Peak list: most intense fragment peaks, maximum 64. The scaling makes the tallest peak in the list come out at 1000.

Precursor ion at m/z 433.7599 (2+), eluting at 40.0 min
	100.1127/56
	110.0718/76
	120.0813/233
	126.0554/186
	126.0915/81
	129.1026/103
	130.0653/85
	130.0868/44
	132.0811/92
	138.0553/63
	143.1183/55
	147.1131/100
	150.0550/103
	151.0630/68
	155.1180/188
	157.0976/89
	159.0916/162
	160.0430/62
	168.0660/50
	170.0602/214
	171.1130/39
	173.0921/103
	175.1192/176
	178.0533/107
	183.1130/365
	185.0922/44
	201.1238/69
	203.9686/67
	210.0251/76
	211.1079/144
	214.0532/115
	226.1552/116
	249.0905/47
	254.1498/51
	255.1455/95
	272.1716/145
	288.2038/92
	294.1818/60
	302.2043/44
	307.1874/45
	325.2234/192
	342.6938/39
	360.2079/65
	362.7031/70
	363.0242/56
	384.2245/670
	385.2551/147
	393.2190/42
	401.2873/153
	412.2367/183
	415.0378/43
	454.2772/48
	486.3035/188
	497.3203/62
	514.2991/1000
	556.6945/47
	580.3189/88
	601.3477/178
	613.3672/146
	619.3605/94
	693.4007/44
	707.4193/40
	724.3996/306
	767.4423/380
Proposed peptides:
1. VPPDGLLR - very high
Mods: none | Elemental formula: C39H67N11O11 | Precursor mass error: +3.6 ppm | Matched intensity: 18% | Cleavages seen: 5 of 7 | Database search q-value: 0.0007 | Source protein: Lysine-specific demethylase 2B (KDM2B, Q8NHM5) | Position in protein: 785-792 | Taxon: Homo sapiens
Fragment assignments:
  175.1192 y1+
  288.2038 y2+
  294.1818 b3+
  384.2245 y7++
  401.2873 y3+
  767.4423 y7+

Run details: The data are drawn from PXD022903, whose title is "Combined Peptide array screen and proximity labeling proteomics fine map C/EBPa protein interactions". The sample analysed here came from Homo sapiens. Sample details: strain: NB4; material: cells; genotype: BirA* ligase only (control); extract: neutravidin pulldown of biotinylated proteins; method: BioID, label-free DDA, Q Exactive HF-X. Proteolysis was carried out with trypsin. Tandem mass spectra were obtained by HCD.